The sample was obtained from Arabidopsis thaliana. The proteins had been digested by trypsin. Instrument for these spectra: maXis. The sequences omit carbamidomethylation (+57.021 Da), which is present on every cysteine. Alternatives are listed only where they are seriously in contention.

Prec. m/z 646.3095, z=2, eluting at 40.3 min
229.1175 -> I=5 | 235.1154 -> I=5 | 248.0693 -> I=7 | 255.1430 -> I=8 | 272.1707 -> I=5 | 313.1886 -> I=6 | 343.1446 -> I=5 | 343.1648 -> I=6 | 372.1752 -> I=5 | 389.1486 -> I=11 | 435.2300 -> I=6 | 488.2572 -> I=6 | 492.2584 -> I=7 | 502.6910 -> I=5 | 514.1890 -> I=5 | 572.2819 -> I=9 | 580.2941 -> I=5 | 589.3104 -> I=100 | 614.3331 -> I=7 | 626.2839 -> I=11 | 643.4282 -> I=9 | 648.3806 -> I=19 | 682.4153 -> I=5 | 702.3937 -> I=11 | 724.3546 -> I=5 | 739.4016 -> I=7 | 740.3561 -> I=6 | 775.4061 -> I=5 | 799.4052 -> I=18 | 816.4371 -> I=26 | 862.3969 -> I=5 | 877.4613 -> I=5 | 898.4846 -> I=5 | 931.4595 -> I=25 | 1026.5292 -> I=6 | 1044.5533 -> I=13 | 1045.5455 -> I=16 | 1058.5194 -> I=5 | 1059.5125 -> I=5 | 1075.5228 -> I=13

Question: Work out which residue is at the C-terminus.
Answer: R (arginine).

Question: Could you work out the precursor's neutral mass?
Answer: 1290.604 Da, from (m/z − 1.00728) × 2.

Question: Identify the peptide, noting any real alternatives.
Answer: SCLDNLPGYPR
Assignment confidence: 0.99
Could also be: none

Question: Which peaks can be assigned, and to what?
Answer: {"272.17": "y2+", "435.23": "y3+", "492.26": "y4+", "589.31": "y5+", "702.39": "y6+", "816.44": "y7+", "931.46": "y8+", "1044.55": "y9+", "248.07": "b2+", "255.14": "y2-NH3+", "572.28": "y5-NH3+", "799.41": "y7-NH3+", "1026.53": "y9-H2O+", "343.14": "b3-H2O+", "229.12": "int LD", "389.15": "int CLD"}

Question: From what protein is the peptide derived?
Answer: Protein transport protein SEC24 A (SEC24A, Q9SFU0), residues 473 to 483.

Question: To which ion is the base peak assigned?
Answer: At m/z 589.3104 the ion is y5+, which denotes the last 5 residues (PGYPR), charge 1+.